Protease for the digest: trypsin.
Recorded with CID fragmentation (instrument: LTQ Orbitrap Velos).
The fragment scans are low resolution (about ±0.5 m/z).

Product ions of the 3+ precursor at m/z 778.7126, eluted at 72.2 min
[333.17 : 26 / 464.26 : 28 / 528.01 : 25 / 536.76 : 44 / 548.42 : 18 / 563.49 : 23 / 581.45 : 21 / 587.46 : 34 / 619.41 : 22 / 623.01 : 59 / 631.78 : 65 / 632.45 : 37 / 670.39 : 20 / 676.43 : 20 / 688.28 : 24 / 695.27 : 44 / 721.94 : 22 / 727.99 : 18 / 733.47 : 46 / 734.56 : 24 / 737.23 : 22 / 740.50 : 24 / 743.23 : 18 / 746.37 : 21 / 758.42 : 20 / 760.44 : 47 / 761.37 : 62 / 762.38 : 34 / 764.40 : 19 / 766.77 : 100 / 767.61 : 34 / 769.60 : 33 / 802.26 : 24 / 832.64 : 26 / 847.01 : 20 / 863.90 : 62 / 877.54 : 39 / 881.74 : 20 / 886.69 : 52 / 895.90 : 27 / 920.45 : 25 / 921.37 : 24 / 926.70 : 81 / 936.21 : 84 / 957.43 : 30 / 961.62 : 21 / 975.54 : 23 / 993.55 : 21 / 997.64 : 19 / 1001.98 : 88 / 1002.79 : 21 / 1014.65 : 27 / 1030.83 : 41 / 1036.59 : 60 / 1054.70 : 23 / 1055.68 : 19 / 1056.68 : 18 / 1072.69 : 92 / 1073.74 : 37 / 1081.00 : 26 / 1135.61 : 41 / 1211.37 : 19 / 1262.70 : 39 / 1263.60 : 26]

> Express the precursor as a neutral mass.
2333.116 Da, which is the difference m/z − 1.00728 multiplied by 3.

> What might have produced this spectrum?
HGQSIDTSMGFTPLEGLVMGTR (prob. 0.99)

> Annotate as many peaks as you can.
y3 (333.17), y4 (464.26), y5 (563.49), b11 2+ (581.45), y11 2+ (587.46), b12 2+ (631.78), y6 (676.43), b14-H2O 2+ (727.99), y7 (733.47), y7 M+1 (734.56), b14 2+ (737.23), b17 2+ (886.69), b18 2+ (936.21), b9 (957.43), y9 (975.54), b10 (1014.65), y10-H2O (1054.70), y10-H2O M+1 (1055.68), y10 (1072.69), y10 M+1 (1073.74), b21 2+ (1081.00), b12 (1262.70), b12 M+1 (1263.60)